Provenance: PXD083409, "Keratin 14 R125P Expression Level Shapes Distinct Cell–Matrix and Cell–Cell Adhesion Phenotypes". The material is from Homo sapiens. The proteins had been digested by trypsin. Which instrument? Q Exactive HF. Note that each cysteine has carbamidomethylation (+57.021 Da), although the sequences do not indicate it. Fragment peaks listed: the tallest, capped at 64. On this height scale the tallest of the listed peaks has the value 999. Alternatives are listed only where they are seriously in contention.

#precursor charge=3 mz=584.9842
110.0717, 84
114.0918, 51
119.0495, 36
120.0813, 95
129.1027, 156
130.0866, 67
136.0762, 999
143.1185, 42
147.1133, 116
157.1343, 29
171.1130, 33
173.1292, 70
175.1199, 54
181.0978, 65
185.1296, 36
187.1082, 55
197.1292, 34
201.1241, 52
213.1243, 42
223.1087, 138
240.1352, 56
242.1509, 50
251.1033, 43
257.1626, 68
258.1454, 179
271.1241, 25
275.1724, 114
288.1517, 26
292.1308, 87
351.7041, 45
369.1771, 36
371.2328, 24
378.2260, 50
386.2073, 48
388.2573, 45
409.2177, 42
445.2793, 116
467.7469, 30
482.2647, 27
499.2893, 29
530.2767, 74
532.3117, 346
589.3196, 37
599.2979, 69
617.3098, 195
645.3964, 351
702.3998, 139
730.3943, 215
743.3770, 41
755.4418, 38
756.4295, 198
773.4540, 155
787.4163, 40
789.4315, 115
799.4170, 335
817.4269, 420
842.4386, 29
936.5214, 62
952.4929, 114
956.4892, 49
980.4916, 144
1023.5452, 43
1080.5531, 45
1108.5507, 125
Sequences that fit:
1. MRLESLSYQLSGLQK	0.99
Modifications: none
Chemical formula: C76H129N21O24S
Calculated mass: 1751.9240 Da
Error: +3.9 ppm
Bonds covered: 12 of 14
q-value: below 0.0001
Protein: Lamin-B2 (LMNB2, Q03252)
Protein's organism: Homo sapiens
Peak annotations: 129.1027 y1-H2O; 130.0866 y1-NH3; 136.0762 Imm-Y; 143.1185 internal GL-CO; 147.1133 y1; 171.1130 internal GL; 173.1292 internal SL-CO; 201.1241 internal SL; 223.1087 internal SY-CO; 242.1509 internal QL; 251.1033 internal SY; 257.1626 y2-H2O; 258.1454 y2-NH3; 271.1241 b2-NH3; 275.1724 y2; 288.1517 b2; 292.1308 internal YQ; 371.2328 y3-NH3; 378.2260 y7-H2O++; 386.2073 internal QLSG; 388.2573 y3; 409.2177 b7++; 445.2793 y4; 530.2767 b4; 532.3117 y5; 589.3196 a5; 599.2979 b5-H2O; 617.3098 b5; 645.3964 y6; 702.3998 a6; 730.3943 b6; 755.4418 y7-H2O; 756.4295 y7-NH3; 773.4540 y7; 789.4315 a7; 799.4170 b7-H2O; 817.4269 b7; 936.5214 y8; 952.4929 a8; 980.4916 b8; 1023.5452 y9; 1080.5531 a9; 1108.5507 b9